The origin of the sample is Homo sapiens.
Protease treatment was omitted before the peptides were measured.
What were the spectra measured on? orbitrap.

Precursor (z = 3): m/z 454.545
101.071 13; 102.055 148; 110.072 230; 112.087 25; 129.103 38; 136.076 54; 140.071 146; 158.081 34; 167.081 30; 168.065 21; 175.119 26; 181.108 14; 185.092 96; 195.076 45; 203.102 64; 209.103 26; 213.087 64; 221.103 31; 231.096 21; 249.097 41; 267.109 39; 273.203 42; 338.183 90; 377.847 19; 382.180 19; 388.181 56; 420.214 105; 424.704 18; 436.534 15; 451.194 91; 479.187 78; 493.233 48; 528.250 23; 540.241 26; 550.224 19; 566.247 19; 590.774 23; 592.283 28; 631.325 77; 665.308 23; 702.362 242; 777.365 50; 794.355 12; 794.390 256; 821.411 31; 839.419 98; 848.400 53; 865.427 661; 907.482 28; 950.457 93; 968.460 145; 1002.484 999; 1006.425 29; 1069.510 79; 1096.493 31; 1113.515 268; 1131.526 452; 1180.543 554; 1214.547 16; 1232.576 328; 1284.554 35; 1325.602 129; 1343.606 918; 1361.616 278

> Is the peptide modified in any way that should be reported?
No, there is none to report.

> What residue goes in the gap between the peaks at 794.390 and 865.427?
Subtraction gives 71.037, which matches the residue mass of alanine (A) (71.037).

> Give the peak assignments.
immonium Q (101.07); a1 (102.06); immonium H (110.07); immonium R-NH3 (112.09); immonium Y (136.08); int. HA-CO (181.11); a2 (203.10); int. HA (209.10); b2-H2O (213.09); b2 (231.10); int. EH-H2O (249.10); int. EH (267.11); y2 (338.18); y9+++ (377.85); y7-NH3++ (424.70); b4-H2O (479.19); y8-NH3++ (493.23); b5-H2O (550.22); b10++ (590.77); y4-NH3 (592.28); y6-NH3 (777.37); y6 (794.39); y7-NH3 (848.40); y7 (865.43); y8 (1002.48); b9-H2O (1006.43); y9-H2O (1113.52); y9 (1131.53); b10 (1180.54); y10 (1232.58); prec (1361.62)

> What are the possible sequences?
ETEHAGQRDRY
Reliability: 0.99